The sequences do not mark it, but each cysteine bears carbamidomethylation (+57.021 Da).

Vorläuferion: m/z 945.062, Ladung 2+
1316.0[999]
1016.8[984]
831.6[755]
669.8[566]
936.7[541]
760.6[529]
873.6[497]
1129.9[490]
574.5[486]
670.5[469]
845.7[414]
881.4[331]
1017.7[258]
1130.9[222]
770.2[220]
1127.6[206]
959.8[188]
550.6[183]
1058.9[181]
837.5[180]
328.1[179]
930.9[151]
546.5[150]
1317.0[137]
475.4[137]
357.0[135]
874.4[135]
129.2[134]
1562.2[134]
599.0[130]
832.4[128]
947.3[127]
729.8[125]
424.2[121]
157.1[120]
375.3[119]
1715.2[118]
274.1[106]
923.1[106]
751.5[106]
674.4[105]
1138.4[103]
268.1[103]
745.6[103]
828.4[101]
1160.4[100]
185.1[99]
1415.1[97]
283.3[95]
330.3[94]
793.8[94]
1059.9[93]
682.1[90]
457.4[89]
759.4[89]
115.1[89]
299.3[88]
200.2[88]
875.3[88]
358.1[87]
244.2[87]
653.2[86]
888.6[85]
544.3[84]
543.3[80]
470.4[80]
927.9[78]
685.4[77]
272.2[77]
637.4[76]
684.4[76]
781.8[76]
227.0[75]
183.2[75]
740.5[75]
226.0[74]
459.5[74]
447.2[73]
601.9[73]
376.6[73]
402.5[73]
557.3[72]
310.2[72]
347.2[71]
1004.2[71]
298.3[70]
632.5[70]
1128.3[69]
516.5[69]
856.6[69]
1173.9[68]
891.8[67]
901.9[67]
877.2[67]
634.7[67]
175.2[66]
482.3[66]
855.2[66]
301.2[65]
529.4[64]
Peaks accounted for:
mz,ion
175.2,y1
550.6,y4
831.6,y7
959.8,y8
1016.8,y9
1129.9,y10
1316.0,y11
1415.1,y12
1562.2,y13
781.8,y13(2+)
845.7,y14(2+)
881.4,y15(2+)
200.2,b2
475.4,b4
574.5,b5
760.6,b6
873.6,b7
1058.9,b9
670.5,b12(2+)
1715.2,b15
183.2,b2-NH3
457.4,b4-H2O
557.3,b5-NH3
856.6,b7-NH3
546.5,a5
1017.7,y9 M+1
1059.9,b9 M+1
1130.9,y10 M+1
1317.0,y11 M+1
Sequences that fit:
  KAQFVWLGKPAIYLVR - confident
Modified residues: none
Explained intensity: 52%
Cleavages seen: 11 of 15
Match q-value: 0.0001
Precursor neutral mass: 1888.109 Da
Order taken from the database: P10-I12, Y13-V15

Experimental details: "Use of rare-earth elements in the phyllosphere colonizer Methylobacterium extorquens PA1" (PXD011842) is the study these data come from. The analysed material came from Methylorubrum extorquens PA1. Conditions of this sample: strain: PA1; material: bacterial cells. Protease: trypsin. MS/MS on Orbitrap Fusion, fragmentation by HCD. Low-resolution MS/MS; allow 0.5 m/z on fragment masses.